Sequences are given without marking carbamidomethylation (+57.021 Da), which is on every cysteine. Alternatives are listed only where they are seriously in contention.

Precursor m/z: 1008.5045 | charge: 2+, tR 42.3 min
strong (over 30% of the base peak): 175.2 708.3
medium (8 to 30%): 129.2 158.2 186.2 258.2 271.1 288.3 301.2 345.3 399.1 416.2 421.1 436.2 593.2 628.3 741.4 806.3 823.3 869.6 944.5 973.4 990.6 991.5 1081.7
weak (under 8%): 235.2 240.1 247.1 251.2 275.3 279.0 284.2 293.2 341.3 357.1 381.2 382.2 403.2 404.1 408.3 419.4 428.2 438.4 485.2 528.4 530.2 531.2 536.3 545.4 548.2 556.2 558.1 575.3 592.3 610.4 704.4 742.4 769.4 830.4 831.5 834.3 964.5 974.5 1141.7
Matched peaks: 175.2 is y1 +R; 288.3 is y2 +I; 345.3 is y3 +G; 741.4 is y7; 869.6 is y8 +K; 1081.7 is y10 +PD; 944.5 is y17²⁺; 421.1 is b3 +QYE; 158.2 is y1-NH3; 403.2 is b3-H2O; 404.1 is b3-NH3; 742.4 is y7 isotope
Rank 1: QYEQISADPDKPLADGIR (0.98)
Chemical formula: C87H138N24O31
Monoisotopic mass: 2014.9960 Da
Mass error: -0.8 ppm
Share of listed intensity explained: 27%
From protein: Transcription elongation factor SPT6 (SUPT6H, Q7KZ85)
Residues: 424-441
Organism: Homo sapiens
Measured neutral mass: 2014.994 Da
Order taken from the database: Y2-E3, Q4-D8, P9-D10, P12-D15

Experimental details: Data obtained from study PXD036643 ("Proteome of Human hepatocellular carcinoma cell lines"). Species: Homo sapiens. The sample was digested using trypsin. Peptides were fragmented with HCD and the spectra were recorded on Q Exactive HF. Expect fragment mass errors of up to 0.5 m/z.